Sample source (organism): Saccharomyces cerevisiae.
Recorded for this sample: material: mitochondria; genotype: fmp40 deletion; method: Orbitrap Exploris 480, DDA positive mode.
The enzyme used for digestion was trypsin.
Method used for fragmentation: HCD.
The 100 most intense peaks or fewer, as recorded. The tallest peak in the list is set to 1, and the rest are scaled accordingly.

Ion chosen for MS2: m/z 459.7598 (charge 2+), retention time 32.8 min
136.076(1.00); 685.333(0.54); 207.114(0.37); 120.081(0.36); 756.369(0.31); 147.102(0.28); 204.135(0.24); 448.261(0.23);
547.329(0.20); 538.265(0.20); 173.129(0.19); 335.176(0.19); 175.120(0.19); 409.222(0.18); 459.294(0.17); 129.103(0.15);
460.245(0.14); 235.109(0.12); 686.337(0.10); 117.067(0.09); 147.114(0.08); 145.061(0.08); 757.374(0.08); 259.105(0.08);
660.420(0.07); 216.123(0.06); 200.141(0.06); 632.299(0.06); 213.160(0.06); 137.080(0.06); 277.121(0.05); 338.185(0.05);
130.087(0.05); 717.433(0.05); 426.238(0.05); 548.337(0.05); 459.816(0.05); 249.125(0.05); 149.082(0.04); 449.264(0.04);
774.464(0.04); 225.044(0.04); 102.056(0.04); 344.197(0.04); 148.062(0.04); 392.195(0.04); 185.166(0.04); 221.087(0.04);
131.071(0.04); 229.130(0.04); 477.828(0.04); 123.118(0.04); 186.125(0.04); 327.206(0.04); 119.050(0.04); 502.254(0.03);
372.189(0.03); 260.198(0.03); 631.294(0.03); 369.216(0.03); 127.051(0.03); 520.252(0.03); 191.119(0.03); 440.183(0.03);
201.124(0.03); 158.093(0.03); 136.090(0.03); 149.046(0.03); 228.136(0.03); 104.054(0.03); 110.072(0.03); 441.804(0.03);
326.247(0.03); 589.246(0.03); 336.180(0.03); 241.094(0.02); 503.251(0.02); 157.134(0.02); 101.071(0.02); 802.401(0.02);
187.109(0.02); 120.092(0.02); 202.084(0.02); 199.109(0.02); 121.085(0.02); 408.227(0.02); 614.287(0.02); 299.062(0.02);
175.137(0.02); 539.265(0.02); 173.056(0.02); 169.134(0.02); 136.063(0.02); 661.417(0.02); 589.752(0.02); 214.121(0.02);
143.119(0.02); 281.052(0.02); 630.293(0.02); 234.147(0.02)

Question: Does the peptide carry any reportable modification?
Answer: Negative.

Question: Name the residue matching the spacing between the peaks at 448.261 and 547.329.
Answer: The match is valine (V): gap 99.068, residue mass 99.068.

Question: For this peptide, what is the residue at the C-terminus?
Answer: K = lysine.

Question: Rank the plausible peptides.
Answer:
* GSNLVLMGK: high, 99%

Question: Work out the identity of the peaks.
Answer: y1 at 147.11, y2 at 204.14, y3 at 335.18, y4 at 448.26, y5 at 547.33, y6 at 660.42, y7 at 774.46, b2 at 145.06, b3 at 259.11, b4 at 372.19, y1-H2O at 129.10, y1-NH3 at 130.09, y2-H2O at 186.13, y2-NH3 at 187.11, y4-NH3^2 at 216.12, b2-H2O at 127.05, b3-H2O at 241.09, a2 at 117.07, a4 at 344.20, int LVL at 326.25, int NLV at 327.21, M immonium at 104.05, y3 M+1 at 336.18, y4 M+1 at 449.26, y5 M+1 at 548.34, y6 M+1 at 661.42

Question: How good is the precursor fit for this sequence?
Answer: With a calculated m/z of 459.7575, the error comes to +5.0 ppm.